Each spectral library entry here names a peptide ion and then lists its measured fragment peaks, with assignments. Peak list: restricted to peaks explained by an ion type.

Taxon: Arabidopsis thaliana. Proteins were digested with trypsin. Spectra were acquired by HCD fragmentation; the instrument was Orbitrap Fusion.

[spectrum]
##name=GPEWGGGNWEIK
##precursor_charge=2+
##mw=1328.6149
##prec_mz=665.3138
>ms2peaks
- 127.086[45] "a2"
- 129.102[10] "y1-H2O"
- 130.087[6] "y1-NH3"
- 147.113[10] "y1"
- 155.081[62] "b2"
- 159.091[17] "imm(W)"
- 199.107[9] "internal-PE-CO"
- 227.103[12] "internal-PE"
- 256.130[12] "a3"
- 260.197[10] "y2"
- 284.124[47] "b3"
- 389.239[11] "y3"
- 442.208[13] "a4"
- 470.208[8] "b4"
- 672.343[8] "y5-NH3"
- 746.387[9] "y6"
- 803.408[24] "y7"
- 860.427[100] "y8"
- 1046.508[60] "y9"
- 1175.541[26] "y10"
P(correct): 0.99

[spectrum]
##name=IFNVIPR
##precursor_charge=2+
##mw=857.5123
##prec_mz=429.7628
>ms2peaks
- 86.096[100] "imm(L/I)"
- 120.080[67] "imm(F)"
- 175.118[13] "y1"
- 186.123[10] "internal-NV-CO"
- 214.118[12] "internal-NV"
- 233.164[40] "a2"
- 255.144[25] "y2-NH3"
- 261.158[9] "b2"
- 262.117[10] "internal-FN"
- 272.171[28] "y2"
- 361.186[7] "internal-FNV"
- 375.202[6] "b3"
- 385.255[19] "y3"
- 484.323[22] "y4"
- 581.340[10] "y5-NH3"
- 598.366[92] "y5"
- 745.433[41] "y6"
P(correct): 0.99

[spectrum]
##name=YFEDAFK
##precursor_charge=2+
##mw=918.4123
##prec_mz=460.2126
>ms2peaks
- 84.044[1] "imm(E-H2O)"
- 84.080[5] "imm(K-NH3)"
- 120.081[31] "imm(F)"
- 129.102[8] "y1-H2O"
- 130.086[4] "y1-NH3"
- 136.075[100] "imm(Y)"
- 147.113[11] "y1"
- 245.076[3] "internal-ED"
- 249.124[1] "internal-FE-CO"
- 276.171[2] "y2-H2O"
- 277.119[2] "internal-FE"
- 283.144[21] "a2"
- 294.181[13] "y2"
- 298.102[2] "internal-EDA-H2O"
- 311.137[2] "b2"
- 316.114[8] "internal-EDA"
- 334.137[1] "internal-DAF"
- 365.218[9] "y3"
- 392.146[6] "internal-FED"
- 463.183[7] "internal-FEDA"
- 480.245[8] "y4"
- 591.277[6] "y5-H2O"
- 609.288[19] "y5"
- 756.357[22] "y6"
P(correct): 0.99

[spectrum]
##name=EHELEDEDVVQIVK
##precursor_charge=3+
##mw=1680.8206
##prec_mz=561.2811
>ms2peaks
- 102.055[18] "a1"
- 110.071[5] "imm(H)"
- 129.102[12] "y1-H2O"
- 130.086[17] "y1-NH3"
- 147.113[38] "y1"
- 187.107[19] "internal-DV-CO"
- 214.155[9] "internal-QI-CO"
- 215.103[6] "internal-DV"
- 227.067[9] "internal-ED-H2O"
- 228.134[41] "internal-VQ"
- 242.149[9] "internal-QI"
- 245.077[24] "internal-ED"
- 246.181[27] "y2"
- 249.098[20] "b2-H2O"
- 267.109[41] "b2"
- 327.202[10] "internal-VVQ"
- 341.218[26] "internal-VQI"
- 359.266[28] "y3"
- 360.106[8] "internal-DED"
- 378.142[33] "b3-H2O"
- 396.152[58] "b3"
- 440.288[11] "internal-VVQI"
- 442.229[9] "internal-DVVQ"
- 469.312[17] "y4-H2O"
- 470.302[19] "y4-NH3"
- 487.325[43] "y4"
- 491.226[21] "b4-H2O"
- 509.236[34] "b4"
- 586.394[100] "y5"
- 620.269[15] "b5-H2O"
- 638.279[32] "b5"
- 685.462[32] "y6"
- 735.297[22] "b6-H2O"
- 753.305[37] "b6"
- 800.490[32] "y7"
- 864.340[6] "b7-H2O"
- 882.343[16] "b7"
- 979.361[27] "b8-H2O"
- 997.375[47] "b8"
- 1096.447[16] "b9"
P(correct): 0.99